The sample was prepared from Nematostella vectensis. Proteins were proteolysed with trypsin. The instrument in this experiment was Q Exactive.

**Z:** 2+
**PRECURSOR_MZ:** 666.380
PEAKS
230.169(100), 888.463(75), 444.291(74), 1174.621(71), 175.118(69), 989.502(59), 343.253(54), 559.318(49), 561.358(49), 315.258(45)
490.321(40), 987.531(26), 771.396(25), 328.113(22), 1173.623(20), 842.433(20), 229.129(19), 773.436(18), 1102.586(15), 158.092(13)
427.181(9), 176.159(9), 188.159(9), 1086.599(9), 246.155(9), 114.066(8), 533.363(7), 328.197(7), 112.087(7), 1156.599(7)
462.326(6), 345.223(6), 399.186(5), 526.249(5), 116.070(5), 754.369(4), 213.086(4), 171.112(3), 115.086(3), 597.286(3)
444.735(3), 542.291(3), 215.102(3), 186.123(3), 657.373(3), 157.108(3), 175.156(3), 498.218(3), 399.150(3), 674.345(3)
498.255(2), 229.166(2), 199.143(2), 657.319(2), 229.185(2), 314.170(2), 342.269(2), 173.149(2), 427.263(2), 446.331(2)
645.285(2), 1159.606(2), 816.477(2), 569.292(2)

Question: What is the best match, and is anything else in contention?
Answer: [TMT6plex]-IFAPDDVVAR, probability 0.99

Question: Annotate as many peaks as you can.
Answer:
112.09 → imm. R-NH3
157.11 → y1-H2O
158.09 → y1-NH3
171.11 → VA internal
175.12 → y1
199.14 → VV internal
213.09 → PD internal
215.10 → DV internal
229.13 → y2-NH3
230.17 → intact tag
246.16 → y2
314.17 → DVV internal
315.26 → a1
328.11 → PDD internal
328.20 → y3-NH3
343.25 → b1
345.22 → y3
399.15 → APDD internal
427.18 → PDDV internal
427.26 → y4-NH3
444.29 → y4
462.33 → a2
490.32 → b2
526.25 → PDDVV internal
533.36 → a3
542.29 → y5-NH3
559.32 → y5
561.36 → b3
597.29 → PDDVVA internal
657.32 → y6-NH3
657.37 → precursor-H2O 2+
674.35 → y6
754.37 → y7-NH3
771.40 → y7
773.44 → b5
842.43 → y8
888.46 → b6
987.53 → b7
989.50 → y9
1086.60 → b8

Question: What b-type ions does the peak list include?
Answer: b1, b2, b3, b5, b6, b7 and b8.

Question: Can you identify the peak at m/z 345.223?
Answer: Ion y3 is the peak at m/z 345.223: the last 3 residues (VAR), charge 1+.